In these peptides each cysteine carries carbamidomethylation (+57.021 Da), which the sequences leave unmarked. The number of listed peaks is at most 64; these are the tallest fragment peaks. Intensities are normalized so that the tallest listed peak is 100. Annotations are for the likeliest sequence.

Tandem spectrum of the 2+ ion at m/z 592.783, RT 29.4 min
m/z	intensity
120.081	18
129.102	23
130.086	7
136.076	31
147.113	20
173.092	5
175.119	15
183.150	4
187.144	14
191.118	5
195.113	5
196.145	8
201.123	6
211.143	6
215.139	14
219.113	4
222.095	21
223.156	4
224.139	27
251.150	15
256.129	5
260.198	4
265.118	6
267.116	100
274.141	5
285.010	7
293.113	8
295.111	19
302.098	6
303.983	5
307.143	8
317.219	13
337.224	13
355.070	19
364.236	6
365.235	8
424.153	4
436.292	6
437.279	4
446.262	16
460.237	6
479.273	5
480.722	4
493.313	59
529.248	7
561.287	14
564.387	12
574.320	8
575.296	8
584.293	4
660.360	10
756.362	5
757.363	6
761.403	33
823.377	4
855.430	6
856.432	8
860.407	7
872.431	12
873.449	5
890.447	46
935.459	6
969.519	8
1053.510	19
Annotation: 147.113 -> y_1 +K; 260.198 -> y_2 +L; 317.219 -> y_3 +G; 446.262 -> y_4 +E; 561.287 -> y_5 +D; 660.360 -> y_6 +V; 761.403 -> y_7 +T; 890.447 -> y_8 +E; 1053.510 -> y_9 +Y; 295.111 -> b_2 +MY; 424.153 -> b_3 +E; 129.102 -> y_1-18; 130.086 -> y_1-17; 872.431 -> y_8-18; 267.116 -> a_2; 201.123 -> internal TV; 265.118 -> internal YE-28; 293.113 -> internal YE; 302.098 -> internal DEG; 136.076 -> immonium Y
Proposed peptide: MYETVDEGLK [0.99]
PTMs: none
Formula: C51H81N11O19S
Calculated mass: 1183.5431 Da
Explained intensity: 49%
Source protein: Protein O-glucosyltransferase 3 (POGLUT3, Q7Z4H8)
Organism: Homo sapiens
Order not fixed by the main ion series: none

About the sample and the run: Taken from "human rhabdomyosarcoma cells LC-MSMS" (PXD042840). Sample species: Homo sapiens. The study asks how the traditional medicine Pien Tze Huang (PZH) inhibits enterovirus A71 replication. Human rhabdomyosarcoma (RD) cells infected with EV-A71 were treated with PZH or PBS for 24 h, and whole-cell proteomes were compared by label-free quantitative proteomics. Experimental condition: strain: RD cell line; EV-A71 strain H; material: cells; medium: DMEM with 2% FBS; treatment: EV-A71 infection + Pien Tze Huang; dose: 20 µg/mL Pien Tze Huang; MOI 0.01; time: 24 h. The protease used was trypsin. Fragmentation by HCD; spectra measured on Q Exactive HF.